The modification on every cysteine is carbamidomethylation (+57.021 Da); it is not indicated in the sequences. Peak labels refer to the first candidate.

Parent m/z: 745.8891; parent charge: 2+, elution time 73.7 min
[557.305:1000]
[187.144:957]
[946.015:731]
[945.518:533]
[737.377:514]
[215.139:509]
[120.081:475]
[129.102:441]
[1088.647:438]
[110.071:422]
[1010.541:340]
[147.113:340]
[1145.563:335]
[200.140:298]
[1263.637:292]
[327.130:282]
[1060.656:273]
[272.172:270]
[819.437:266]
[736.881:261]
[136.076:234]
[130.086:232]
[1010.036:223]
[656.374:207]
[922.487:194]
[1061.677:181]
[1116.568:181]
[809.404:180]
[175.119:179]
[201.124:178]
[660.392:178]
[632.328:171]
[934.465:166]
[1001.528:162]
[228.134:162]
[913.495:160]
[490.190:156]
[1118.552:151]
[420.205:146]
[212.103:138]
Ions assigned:
  110.07 immonium H
  120.08 immonium F
  129.10 y1-H2O
  130.09 y1-NH3
  147.11 y1
  200.14 a2
  228.13 b2
  420.21 y4
  632.33 y11^2
  736.88 parent-H2O^2
  737.38 parent-NH3^2
  809.40 y7
  922.49 y8
  1116.57 y10
  1263.64 y11
Top candidate: QVFGHLEFLSGEK
Assignment confidence: firm, 99%
Elemental formula: C69H103N17O20
Calculated monoisotopic mass: 1489.7565 Da
Precursor error: +4.8 ppm
From protein: Lysine-rich nucleolar protein 1 (KNOP1, Q1ED39)
Measured neutral mass: 1489.764 Da

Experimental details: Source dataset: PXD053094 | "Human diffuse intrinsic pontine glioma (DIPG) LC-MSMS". The sample was taken from Homo sapiens. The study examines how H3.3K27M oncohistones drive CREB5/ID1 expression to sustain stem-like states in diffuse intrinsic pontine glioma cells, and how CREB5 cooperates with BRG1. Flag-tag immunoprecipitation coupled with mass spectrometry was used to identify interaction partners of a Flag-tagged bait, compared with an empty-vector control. Protease for the digest: trypsin. Which instrument and fragmentation? Q Exactive HF and HCD.